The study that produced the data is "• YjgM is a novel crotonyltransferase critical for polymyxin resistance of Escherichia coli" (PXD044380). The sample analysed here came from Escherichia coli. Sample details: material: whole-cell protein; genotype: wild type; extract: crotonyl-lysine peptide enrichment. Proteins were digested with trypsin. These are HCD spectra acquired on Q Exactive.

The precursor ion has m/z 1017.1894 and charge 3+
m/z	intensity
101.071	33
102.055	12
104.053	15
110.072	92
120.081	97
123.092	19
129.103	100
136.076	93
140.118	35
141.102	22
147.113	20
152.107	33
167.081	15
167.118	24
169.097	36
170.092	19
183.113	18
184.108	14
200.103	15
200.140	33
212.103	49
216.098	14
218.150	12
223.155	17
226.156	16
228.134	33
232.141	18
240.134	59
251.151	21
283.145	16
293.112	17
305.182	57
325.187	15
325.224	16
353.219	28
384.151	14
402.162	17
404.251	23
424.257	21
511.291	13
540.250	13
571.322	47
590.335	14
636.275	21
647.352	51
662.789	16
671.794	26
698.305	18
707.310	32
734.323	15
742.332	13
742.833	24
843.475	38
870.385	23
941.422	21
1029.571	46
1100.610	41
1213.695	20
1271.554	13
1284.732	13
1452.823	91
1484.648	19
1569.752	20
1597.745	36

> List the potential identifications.
GGGRPDMAQAGGTDAAALPAALASVK[Crotonyl]GWVSAK (prob. 0.99)

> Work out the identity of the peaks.
101.071 [imm(Q)]; 104.053 [imm(M)]; 129.103 [y1-H2O]; 147.113 [y1]; 200.140 [y2-H2O]; 216.098 [int. GGT]; 218.150 [y2]; 240.134 [int. PAA]; 305.182 [y3]; 353.219 [int. VK[Crotonyl]G]; 404.251 [y4]; 424.257 [int. PAALA]; 511.291 [int. PAALAS]; 540.250 [b6]; 590.335 [y5]; 636.275 [b14^2]; 647.352 [y6]; 662.789 [b15-H2O^2]; 671.794 [b15^2]; 698.305 [b16-H2O^2]; 707.310 [b16^2]; 734.323 [b17-NH3^2]; 742.332 [b8]; 742.833 [b17^2]; 843.475 [y7]; 870.385 [b9]; 941.422 [b10]; 1029.571 [y9]; 1100.610 [y10]; 1213.695 [y11]; 1271.554 [b14]; 1284.732 [y12]; 1452.823 [y14]; 1484.648 [b17]; 1569.752 [a18]; 1597.745 [b18]

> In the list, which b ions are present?
b6, b8, b9, b10, b14, b15, b16, b17 and b18.